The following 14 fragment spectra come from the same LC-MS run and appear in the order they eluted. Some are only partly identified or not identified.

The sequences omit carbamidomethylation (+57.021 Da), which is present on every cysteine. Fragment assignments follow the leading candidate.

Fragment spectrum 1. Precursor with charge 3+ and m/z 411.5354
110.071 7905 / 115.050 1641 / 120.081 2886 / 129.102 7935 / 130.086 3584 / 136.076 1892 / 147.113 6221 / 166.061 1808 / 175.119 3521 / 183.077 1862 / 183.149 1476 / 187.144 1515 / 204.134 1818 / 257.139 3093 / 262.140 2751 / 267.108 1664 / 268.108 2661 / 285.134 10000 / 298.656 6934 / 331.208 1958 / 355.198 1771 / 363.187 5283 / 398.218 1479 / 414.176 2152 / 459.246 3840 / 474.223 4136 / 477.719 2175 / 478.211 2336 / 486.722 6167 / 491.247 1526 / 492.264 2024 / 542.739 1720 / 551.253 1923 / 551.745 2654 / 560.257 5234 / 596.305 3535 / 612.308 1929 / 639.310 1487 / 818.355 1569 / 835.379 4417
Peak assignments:
ion	m/z
y1	147.113
y2	262.140
y3	363.187
y4	491.247
y7	835.379
y8^2	486.722
y9^2	560.257
b3	398.218
y1-H2O	129.102
y1-NH3	130.086
y4-NH3	474.223
y7-NH3	818.355
y8-NH3^2	478.211
y9-H2O^2	551.253
y9-NH3^2	551.745
b8-NH3^2	477.719
int FH-CO	257.139
int HE	267.108
int FH	285.134
int FHE	414.176
immonium H	110.071
immonium F	120.081
Rank 1: IFHENTQTDK
How sure: 99%
PTMs: none; Calculated monoisotopic mass: 1231.5833 Da; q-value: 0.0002; From protein: C-1-tetrahydrofolate synthase, cytoplasmic (A0A0F7SN47); Location: 481-490

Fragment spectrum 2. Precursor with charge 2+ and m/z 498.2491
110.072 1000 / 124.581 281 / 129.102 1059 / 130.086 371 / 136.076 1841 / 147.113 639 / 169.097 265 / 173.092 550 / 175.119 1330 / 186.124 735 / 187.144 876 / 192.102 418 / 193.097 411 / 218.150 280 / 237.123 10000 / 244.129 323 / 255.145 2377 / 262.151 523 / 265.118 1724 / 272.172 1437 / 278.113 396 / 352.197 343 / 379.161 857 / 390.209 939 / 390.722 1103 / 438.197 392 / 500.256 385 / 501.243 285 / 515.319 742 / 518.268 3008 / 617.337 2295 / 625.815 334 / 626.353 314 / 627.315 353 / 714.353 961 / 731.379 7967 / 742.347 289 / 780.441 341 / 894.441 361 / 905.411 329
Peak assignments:
ion	m/z
y1	175.119
y2	262.151
y3	390.209
y4	518.268
y5	617.337
y6	731.379
y7	894.441
b2	265.118
b3	379.161
y4-H2O	500.256
y4-NH3	501.243
y6-NH3	714.353
a2	237.123
int YN	278.113
immonium Y	136.076
Rank 1: TYNVQQSR
How sure: 99%
PTMs: none; Calculated monoisotopic mass: 994.4832 Da; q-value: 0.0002; From protein: glycogenin glucosyltransferase (A0A0F7SGF6); Location: 417-424

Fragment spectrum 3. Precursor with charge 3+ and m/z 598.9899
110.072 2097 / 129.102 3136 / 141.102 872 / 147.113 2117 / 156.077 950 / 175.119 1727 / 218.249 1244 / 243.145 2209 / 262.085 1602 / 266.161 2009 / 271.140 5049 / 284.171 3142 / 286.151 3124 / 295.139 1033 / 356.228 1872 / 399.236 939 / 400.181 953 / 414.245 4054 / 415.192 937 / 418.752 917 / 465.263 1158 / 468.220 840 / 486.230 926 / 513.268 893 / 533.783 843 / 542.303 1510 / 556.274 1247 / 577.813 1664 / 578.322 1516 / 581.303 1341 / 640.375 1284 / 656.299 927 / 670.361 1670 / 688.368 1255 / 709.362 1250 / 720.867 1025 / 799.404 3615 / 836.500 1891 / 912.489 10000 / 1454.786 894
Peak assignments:
ion	m/z
y1	147.113
y2	284.171
y5	640.375
y7	836.500
y7^2	418.752
b2	356.228
y1-H2O	129.102
y2-H2O	266.161
immonium H	110.072
Rank 1: LK(gg)NM(ox)VDQPVKIDHK
How sure: 90%
PTMs: a diglycine remnant of ubiquitin on K2 and oxidation on M4; Calculated monoisotopic mass: 1793.9458 Da; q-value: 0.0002; From protein: Hexose transport-related protein (A0A0F7SE42); Location: 499-512

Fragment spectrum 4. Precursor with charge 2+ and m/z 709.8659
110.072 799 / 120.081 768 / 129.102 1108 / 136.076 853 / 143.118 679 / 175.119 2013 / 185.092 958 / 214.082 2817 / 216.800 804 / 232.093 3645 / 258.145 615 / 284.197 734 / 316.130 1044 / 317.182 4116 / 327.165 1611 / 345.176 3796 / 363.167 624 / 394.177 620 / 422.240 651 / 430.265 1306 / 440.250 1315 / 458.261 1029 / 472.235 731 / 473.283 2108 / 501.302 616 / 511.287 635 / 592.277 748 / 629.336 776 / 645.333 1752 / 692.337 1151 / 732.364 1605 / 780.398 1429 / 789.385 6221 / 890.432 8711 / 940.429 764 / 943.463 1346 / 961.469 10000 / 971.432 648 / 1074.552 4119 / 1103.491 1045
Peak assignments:
ion	m/z
y1	175.119
y4	473.283
y6	645.333
y7	732.364
y8	789.385
y9	890.432
y10	961.469
y11	1074.552
b3	232.093
b4	345.176
b5	458.261
y10-H2O	943.463
y10-H2O^2	472.235
b3-H2O	214.082
b4-H2O	327.165
b5-H2O	440.250
b6-H2O	511.287
a4	317.182
a5	430.265
int SGL	258.145
int GLL	284.197
Rank 1: SSGLLATGSGDLNAR
How sure: 99%
PTMs: none; Calculated monoisotopic mass: 1417.7161 Da; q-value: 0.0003

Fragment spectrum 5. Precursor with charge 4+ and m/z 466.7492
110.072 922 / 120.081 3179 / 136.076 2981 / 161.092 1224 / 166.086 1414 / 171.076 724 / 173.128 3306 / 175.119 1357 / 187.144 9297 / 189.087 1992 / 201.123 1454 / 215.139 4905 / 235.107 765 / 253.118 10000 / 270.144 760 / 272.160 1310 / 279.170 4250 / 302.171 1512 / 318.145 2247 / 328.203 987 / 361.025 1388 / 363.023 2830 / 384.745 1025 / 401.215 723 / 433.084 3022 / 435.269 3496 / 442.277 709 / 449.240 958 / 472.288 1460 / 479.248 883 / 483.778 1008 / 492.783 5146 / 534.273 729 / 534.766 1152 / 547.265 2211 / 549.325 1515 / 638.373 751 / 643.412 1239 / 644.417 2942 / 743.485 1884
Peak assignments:
ion	m/z
y1	175.119
y4	442.277
y6^2	328.203
y7^2	384.745
y8^2	435.269
y9^2	492.783
y10^2	549.325
y6-NH3	638.373
y9-H2O^2	483.778
int TLG	272.160
int TTYL	479.248
immonium H	110.072
immonium Y	136.076
Rank 1: YTHTTYLDTLGRPAVR
How sure: 90%
PTMs: none; Calculated monoisotopic mass: 1862.9639 Da; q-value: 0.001; From protein: Dolichyl-diphosphooligosaccharide--protein glycosyltransferase subunit 1 (A0A0F7SS82); Location: 428-443

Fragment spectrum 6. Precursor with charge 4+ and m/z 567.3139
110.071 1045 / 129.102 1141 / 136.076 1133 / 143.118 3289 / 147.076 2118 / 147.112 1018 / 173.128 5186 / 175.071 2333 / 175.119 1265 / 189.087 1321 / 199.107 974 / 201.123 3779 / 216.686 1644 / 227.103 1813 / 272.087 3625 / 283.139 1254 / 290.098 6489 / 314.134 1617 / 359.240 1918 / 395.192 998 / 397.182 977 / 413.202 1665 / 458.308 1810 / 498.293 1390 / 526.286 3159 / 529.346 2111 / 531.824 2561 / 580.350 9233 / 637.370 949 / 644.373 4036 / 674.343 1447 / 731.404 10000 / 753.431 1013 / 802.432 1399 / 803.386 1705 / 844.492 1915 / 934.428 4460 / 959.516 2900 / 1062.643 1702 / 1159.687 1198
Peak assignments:
ion	m/z
y1	147.112
y6	753.431
y9	1062.643
y9^2	531.824
y10	1159.687
y10^2	580.350
y11^2	637.370
b2	227.103
b3	314.134
b4	413.202
b5	526.286
y1-H2O	129.102
b4-H2O	395.192
a2	199.107
a5	498.293
int PAN	283.139
int PANN	397.182
immonium H	110.071
Rank 1: PESVLPANNANPPVLGHGIK(gg)K
How sure: 90%
PTMs: a diglycine remnant of ubiquitin on K20; Calculated monoisotopic mass: 2265.2230 Da; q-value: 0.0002

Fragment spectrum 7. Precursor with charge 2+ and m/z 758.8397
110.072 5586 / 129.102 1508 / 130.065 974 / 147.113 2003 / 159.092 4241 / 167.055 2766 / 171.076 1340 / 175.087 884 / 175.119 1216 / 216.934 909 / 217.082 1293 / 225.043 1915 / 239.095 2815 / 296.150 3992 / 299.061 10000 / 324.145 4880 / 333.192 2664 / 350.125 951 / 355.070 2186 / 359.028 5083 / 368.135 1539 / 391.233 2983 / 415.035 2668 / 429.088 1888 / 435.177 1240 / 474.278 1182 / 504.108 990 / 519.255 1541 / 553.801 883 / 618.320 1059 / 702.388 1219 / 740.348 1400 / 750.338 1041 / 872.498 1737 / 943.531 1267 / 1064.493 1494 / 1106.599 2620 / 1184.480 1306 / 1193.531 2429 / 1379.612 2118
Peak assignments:
ion	m/z
y1	147.113
y2	333.192
y4	519.255
y5	618.320
y9	1064.493
y10	1193.531
y11	1379.612
b2	324.145
b10	1184.480
y1-H2O	129.102
b3-H2O	435.177
a2	296.150
immonium H	110.072
immonium W	159.092
Rank 1: HWETSEEVGEWK
How sure: 99%
PTMs: none; Calculated monoisotopic mass: 1515.6630 Da; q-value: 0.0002; From protein: Phosphoglycerate mutase (A0A0F7SWD0); Location: 89-100

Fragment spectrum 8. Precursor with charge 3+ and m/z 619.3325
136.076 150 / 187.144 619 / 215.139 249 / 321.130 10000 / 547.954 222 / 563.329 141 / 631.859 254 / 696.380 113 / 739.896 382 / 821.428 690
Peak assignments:
ion	m/z
y10^2	563.329
y11^2	631.859
y12^2	696.380
y13^2	739.896
y14^2	821.428
y14^3	547.954
b2	215.139
a2	187.144
immonium Y	136.076
Rank 1: TLYSEHFVPRPPTVGR
How sure: 90%
PTMs: none; Calculated monoisotopic mass: 1854.9741 Da; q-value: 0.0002; From protein: PAN2-PAN3 deadenylation complex subunit PAN3 (PAN3, A0A0F7SYP4); Location: 404-419

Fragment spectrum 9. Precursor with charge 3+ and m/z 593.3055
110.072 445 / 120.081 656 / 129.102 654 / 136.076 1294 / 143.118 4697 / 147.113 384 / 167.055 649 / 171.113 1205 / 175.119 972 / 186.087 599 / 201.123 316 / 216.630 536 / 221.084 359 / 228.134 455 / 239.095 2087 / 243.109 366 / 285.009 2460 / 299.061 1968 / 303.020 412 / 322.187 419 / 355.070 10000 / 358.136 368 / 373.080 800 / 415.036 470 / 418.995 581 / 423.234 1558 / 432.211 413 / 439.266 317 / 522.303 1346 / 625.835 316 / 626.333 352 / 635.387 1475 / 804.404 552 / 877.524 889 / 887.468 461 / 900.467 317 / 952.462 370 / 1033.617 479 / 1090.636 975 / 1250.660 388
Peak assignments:
ion	m/z
y1	175.119
y2	322.187
y3	423.234
y4	522.303
y5	635.387
y6	877.524
y6^2	439.266
y8	1033.617
y9	1090.636
y10	1250.660
y10^2	625.835
y14^2	804.404
b2	171.113
b3	228.134
a2	143.118
int GGQ	243.109
int GGQD	358.136
immonium F	120.081
y10^2 M+1	626.333
Rank 1: GLGGQDCGGVK(gg)LVTFR
How sure: 99%
PTMs: a diglycine remnant of ubiquitin on K11; Calculated monoisotopic mass: 1776.8941 Da; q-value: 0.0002; From protein: Holocytochrome c-type synthase (A0A0F7SU69); Location: 223-238

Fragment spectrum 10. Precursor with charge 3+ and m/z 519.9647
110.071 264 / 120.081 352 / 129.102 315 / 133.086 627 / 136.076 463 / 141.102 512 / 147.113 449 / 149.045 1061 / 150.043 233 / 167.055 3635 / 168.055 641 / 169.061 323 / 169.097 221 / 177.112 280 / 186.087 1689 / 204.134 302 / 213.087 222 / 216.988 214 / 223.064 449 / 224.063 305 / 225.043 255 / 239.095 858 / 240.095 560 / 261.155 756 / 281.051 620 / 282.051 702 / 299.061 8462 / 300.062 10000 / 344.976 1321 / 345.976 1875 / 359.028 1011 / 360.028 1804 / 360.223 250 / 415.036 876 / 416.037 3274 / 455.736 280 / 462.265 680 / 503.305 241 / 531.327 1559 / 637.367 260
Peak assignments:
ion	m/z
y1	147.113
y11^2	531.327
y13^2	637.367
b2	186.087
y1-H2O	129.102
b2-NH3	169.061
immonium H	110.071
Rank 1: ANVPDPGAHGVGILLK
How sure: 90%
PTMs: none; Calculated monoisotopic mass: 1556.8675 Da; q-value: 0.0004; From protein: Dihydroxyacetone kinase (A0A0F7SRQ6); Location: 572-587

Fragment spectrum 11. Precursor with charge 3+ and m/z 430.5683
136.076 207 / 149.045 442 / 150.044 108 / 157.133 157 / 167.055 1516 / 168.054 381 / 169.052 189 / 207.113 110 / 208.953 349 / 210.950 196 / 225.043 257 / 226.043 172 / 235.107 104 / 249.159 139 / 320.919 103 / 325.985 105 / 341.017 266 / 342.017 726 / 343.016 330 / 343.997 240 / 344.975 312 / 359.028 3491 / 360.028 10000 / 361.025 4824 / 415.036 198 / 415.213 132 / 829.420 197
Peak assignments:
ion	m/z
y7	829.420
y7^2	415.213
a2	157.133
immonium Y	136.076
Rank 1: LAYLPDHVSFK
How sure: 60%

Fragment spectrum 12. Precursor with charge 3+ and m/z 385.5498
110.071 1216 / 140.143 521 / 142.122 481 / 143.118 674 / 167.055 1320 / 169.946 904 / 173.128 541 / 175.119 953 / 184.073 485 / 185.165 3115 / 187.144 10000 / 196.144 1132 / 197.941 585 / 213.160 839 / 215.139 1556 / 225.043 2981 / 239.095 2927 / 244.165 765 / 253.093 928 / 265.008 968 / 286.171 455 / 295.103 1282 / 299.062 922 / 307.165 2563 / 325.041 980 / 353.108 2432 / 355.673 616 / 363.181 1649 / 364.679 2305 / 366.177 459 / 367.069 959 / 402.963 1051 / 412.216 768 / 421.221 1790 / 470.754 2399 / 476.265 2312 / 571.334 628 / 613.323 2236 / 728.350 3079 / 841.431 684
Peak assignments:
ion	m/z
y1	175.119
y3	363.181
y4	476.265
y5	613.323
y5^2	307.165
y6	728.350
y6^2	364.679
y7	841.431
y7^2	421.221
y8^2	470.754
b2	215.139
y6-H2O^2	355.673
y7-H2O^2	412.216
a2	187.144
int LV-CO	185.165
int LV	213.160
int DH	253.093
int IDH	366.177
immonium H	110.071
Rank 1: TLVIDHLMGR
How sure: 99%
PTMs: none; Calculated monoisotopic mass: 1153.6278 Da; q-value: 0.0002; From protein: Origin recognition complex, subunit 4 (A0A0F7SSM2); Location: 395-404

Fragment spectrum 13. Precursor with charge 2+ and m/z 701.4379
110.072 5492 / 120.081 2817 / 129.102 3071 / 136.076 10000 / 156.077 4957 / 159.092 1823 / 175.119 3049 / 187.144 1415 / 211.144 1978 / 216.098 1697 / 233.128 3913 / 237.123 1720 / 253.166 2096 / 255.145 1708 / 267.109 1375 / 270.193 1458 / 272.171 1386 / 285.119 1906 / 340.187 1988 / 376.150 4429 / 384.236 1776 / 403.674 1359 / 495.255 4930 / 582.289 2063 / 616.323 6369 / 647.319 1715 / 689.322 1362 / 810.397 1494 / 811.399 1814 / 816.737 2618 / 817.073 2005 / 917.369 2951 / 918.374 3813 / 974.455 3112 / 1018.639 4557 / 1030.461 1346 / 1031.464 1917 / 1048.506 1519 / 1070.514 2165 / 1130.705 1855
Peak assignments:
ion	m/z
y1	175.119
y2	272.171
y9	1018.639
b2	270.193
b3	384.236
b10	1130.705
y2-NH3	255.145
b2-NH3	253.166
Rank 1: IRNPVNLPLLPR
How sure: 90%
PTMs: none; Calculated monoisotopic mass: 1400.8616 Da; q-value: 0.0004; From protein: DNA-directed RNA polymerase (A0A0F7SNT0); Location: 1282-1293

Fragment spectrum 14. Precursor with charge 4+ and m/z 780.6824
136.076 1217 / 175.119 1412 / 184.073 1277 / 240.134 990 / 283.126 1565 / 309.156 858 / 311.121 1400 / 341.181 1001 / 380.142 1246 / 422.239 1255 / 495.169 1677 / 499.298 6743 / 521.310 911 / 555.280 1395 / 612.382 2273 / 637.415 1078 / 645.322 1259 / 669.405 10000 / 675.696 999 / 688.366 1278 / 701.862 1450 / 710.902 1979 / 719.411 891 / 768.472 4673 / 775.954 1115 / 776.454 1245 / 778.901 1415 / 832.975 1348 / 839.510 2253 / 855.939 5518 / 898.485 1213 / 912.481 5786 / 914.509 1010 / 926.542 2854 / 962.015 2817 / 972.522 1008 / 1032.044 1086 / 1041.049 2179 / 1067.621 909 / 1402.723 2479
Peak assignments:
ion	m/z
y1	175.119
y4	499.298
y5	612.382
y6	669.405
y7	768.472
y8	839.510
y9	926.542
b12^2	645.322
b13	1402.723
b13^2	701.862
b15^2	778.901
b17^2	855.939
b18^2	912.481
b19^2	962.015
b21^2	1041.049
b21-H2O^2	1032.044
int PGPG	309.156
int PGPGI	422.239
int PGPGIV	521.310
Rank 1: IASWSHLTNAHALPGPGIVTGLSAVGLPLNR
How sure: 90%
PTMs: none; Calculated monoisotopic mass: 3118.7040 Da; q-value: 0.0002; From protein: Orotidine 5'-phosphate decarboxylase (A0A0F7SM16); Location: 116-146

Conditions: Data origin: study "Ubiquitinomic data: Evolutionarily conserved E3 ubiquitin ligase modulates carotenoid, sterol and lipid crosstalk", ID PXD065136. This sample is of Phaffia rhodozyma origin. The study asks how the E3 ubiquitin ligase PTR1 regulates carotenoid, sterol and lipid metabolism in the astaxanthin-producing yeast Xanthophyllomyces dendrorhous. Ubiquitinated peptides from wild-type strain CBS 6938 cells were compared with those from a PTR1-disrupted mutant. The sample: strain: CBS 6938; genotype: wild type; material: cells; time: 12 h culture; extract: K-ε-GG ubiquitin remnant peptide enrichment. The peptides come from proteins digested with trypsin. MS/MS on Q Exactive HF-X, fragmentation by HCD.